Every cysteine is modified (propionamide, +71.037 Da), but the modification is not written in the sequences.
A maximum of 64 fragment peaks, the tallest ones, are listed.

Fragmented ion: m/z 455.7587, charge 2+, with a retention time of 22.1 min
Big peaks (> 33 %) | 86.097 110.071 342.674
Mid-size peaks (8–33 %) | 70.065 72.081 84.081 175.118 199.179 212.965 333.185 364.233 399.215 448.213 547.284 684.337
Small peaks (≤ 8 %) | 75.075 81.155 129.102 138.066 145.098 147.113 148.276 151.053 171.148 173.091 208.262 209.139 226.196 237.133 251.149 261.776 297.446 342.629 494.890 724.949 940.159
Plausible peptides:
1) ILHVDSAR 99%
Mods: none
Elemental formula: C39H67N13O12
Error: -0.4 ppm
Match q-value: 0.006
From protein: Peroxisomal biosis factor 11 gamma (PEX11G, F1MTQ5)
Species: Bos taurus
Identified fragments:
ion	m/z
y1	175.12
y3	333.19
y4	448.21
y5	547.28
y6	684.34
y6^2	342.67
y7^2	399.22
b3	364.23
a2	199.18
int(HV-28)	209.14
int(HV)	237.13
int(LH)	251.15
immonium V	72.08
immonium L/I	86.10
immonium H	110.07

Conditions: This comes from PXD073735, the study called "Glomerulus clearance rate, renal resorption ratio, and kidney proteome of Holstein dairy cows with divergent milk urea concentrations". Organism of origin: Bos taurus. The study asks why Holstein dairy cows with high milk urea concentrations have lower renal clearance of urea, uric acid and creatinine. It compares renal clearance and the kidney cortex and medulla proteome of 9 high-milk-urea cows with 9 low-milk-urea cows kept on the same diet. The sample: strain: German Holstein; material: kidney cortex and medulla; medium: total mixed ration, 15% crude protein. Proteolysis was carried out with trypsin. Instrument | Q Exactive HF.